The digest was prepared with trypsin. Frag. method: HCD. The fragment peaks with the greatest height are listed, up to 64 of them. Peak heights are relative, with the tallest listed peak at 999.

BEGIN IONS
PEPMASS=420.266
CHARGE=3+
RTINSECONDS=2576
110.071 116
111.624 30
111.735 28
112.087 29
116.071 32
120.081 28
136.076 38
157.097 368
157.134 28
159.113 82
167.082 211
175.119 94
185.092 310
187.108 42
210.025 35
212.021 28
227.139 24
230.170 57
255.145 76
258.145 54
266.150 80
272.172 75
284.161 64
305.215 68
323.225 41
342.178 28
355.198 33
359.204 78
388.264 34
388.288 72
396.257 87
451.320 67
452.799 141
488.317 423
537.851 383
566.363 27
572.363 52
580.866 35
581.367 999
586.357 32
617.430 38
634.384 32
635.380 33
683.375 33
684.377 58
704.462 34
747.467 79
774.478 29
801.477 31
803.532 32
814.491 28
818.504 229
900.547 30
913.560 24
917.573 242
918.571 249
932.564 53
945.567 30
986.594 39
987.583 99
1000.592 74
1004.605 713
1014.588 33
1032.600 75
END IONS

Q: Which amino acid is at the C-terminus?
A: That is arginine (R).

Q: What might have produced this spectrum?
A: PSVALK(tmtpro)SPR
Certainty: 0.99
Runners-up: none found

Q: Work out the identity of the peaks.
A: 112.087: immonium R-NH3 | 157.097: a2 | 159.113: internal SV-CO | 167.082: b2-H2O | 175.119: y1 | 185.092: b2 | 187.108: internal SV | 255.145: y2-NH3 | 258.145: internal SVA | 266.150: b3-H2O | 272.172: y2 | 284.161: b3 | 305.215: whole tag | 342.178: y3-NH3 | 355.198: b4 | 359.204: y3 | 396.257: y4^2 | 452.799: y5^2 | 488.317: y6^2 | 537.851: y7^2 | 572.363: y8-H2O^2 | 581.367: y8^2 | 617.430: internal ALK(tmtpro) | 704.462: internal ALK(tmtpro)S | 774.478: y4-NH3

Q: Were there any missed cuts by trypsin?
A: Yes, 1: after K6.